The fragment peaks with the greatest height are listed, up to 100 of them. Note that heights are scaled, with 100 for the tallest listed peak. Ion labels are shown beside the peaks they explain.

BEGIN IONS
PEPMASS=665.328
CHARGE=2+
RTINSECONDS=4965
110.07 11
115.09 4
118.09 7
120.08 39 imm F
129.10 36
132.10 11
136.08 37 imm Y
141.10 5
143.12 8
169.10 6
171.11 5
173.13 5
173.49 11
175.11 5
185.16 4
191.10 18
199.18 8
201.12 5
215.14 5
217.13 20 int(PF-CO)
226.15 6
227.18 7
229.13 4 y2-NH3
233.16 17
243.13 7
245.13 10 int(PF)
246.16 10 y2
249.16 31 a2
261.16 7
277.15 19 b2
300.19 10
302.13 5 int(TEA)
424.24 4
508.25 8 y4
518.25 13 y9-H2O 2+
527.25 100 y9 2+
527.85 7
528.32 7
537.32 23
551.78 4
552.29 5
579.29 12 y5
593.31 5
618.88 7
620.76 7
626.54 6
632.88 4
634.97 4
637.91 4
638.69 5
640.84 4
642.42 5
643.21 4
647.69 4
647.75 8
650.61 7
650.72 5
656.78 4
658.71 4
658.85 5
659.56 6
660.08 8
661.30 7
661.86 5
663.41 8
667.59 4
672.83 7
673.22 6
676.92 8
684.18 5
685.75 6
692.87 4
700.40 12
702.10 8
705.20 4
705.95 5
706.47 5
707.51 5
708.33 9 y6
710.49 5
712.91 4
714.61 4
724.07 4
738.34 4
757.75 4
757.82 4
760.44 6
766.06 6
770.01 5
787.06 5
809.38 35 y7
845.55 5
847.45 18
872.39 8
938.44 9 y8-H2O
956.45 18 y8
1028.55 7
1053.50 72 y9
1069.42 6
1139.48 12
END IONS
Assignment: YLPFTEAFDRA
ID confidence: 0.99
Elemental formula: C63H88N14O18; Calculated mass: 1328.6401 Da; Explained intensity: 44%; Bonds covered: 7 of 10; Neutral mass: 1328.641 Da

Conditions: The sample material stems from Homo sapiens. Sample conditions: run type: fraction series; strain: SK-N-MC expressing HLA-A*02:01; material: cells; health: Ewing sarcoma; treatment: interferon gamma; dose: 100 IU/mL; time: 24 h; extract: HLA class I peptides (bb7.2 immunoprecipitation); fraction: 1. Note that the peptides were measured with no protease digestion. The peptide ions were fragmented by HCD; the mass spectrometer was Orbitrap Fusion.